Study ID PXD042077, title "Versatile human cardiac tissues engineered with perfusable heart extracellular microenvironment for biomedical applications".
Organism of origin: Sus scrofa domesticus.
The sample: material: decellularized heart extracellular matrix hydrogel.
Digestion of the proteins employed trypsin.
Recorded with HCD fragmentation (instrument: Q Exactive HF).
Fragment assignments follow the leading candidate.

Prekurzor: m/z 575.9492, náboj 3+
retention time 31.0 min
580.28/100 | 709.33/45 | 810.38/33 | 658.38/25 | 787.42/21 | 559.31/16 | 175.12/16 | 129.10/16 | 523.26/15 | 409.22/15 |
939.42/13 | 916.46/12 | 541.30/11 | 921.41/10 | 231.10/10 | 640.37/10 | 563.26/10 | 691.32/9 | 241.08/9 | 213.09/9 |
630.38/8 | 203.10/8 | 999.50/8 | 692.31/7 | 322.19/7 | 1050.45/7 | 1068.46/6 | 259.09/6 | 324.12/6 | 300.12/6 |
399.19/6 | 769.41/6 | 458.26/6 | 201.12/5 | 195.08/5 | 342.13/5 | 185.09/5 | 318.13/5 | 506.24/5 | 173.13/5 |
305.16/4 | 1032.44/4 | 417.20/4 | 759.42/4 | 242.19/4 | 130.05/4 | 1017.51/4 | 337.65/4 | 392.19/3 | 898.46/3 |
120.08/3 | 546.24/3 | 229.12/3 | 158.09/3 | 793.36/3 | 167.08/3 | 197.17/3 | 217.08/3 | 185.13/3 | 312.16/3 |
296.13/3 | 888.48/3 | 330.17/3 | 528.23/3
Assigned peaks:
175.12 y1+
322.19 y2+
409.22 y3+
523.26 y4+
580.28 y5+
709.33 y6+
810.38 y7+
939.42 y8+
1068.46 y9+
242.19 b2+
458.26 b4+
559.31 b5+
658.38 b6+
787.42 b7+
916.46 b8+
1017.51 b9+
158.09 y1-NH3+
305.16 y2-NH3+
392.19 y3-NH3+
506.24 y4-NH3+
563.26 y5-NH3+
691.32 y6-H2O+
921.41 y8-H2O+
1050.45 y9-H2O+
541.30 b5-H2O+
640.37 b6-H2O+
769.41 b7-H2O+
898.46 b8-H2O+
999.50 b9-H2O+
630.38 a6+
759.42 a7+
173.13 internal LS-CO
201.12 internal LS
203.10 internal ET-CO
213.09 internal ET-H2O
217.08 internal SE
229.12 internal VE
231.10 internal ET
241.08 internal EE-H2O
259.09 internal EE
300.12 internal SET-H2O
312.16 internal LSE-H2O
318.13 internal SET
330.17 internal LSE
417.20 internal SETV
120.08 imm(F)
Sequence: KLSETVEETEGNSFR
P(correct): 0.99
Calculated mass: 1724.8217 Da
Precursor error: +2.4 ppm
Matched intensity: 86%
Measured neutral mass: 1724.826 Da
Order not shown by the fragments: K1-L2, S3-E4